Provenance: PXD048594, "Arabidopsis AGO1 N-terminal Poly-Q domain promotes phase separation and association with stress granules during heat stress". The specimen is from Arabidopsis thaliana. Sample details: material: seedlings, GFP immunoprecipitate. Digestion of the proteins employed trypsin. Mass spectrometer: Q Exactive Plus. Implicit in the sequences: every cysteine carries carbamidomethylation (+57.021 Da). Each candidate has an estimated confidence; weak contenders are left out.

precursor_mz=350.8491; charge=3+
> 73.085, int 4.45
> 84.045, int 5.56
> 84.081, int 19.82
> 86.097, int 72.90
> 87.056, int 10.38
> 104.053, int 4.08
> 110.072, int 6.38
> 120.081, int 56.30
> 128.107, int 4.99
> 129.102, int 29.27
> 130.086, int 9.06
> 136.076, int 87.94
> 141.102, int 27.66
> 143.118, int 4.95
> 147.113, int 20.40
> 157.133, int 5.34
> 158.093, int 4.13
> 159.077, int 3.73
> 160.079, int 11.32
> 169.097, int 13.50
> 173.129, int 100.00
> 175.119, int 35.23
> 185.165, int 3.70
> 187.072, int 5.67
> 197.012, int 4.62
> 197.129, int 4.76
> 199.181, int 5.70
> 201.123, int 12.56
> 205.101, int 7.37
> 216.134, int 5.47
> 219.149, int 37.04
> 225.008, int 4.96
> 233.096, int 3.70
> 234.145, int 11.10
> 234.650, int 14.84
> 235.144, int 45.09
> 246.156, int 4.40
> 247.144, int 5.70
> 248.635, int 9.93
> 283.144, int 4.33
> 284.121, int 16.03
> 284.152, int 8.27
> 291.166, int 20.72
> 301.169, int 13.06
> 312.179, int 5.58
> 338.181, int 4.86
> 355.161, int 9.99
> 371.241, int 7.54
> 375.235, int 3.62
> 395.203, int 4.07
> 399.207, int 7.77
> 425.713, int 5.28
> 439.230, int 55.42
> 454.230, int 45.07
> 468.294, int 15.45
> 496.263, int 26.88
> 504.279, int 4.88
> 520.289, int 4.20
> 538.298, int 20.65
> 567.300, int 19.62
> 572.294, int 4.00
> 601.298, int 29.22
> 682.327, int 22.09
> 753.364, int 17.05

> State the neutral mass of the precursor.
In daltons, 1049.525, from (m/z − 1.00728) × 3.

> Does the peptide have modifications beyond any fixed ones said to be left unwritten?
None.

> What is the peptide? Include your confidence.
1. SLPADAPSHR, probability 99%

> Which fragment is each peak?
86.097 -> imm(L/I), 110.072 -> imm(H), 158.093 -> y1-NH3, 173.129 -> a2, 175.119 -> y1, 201.123 -> b2, 248.635 -> y4++, 284.152 -> y5++, 312.179 -> y2, 355.161 -> int PADA, 399.207 -> y3, 425.713 -> y8++, 496.263 -> y4, 567.300 -> y5, 682.327 -> y6, 753.364 -> y7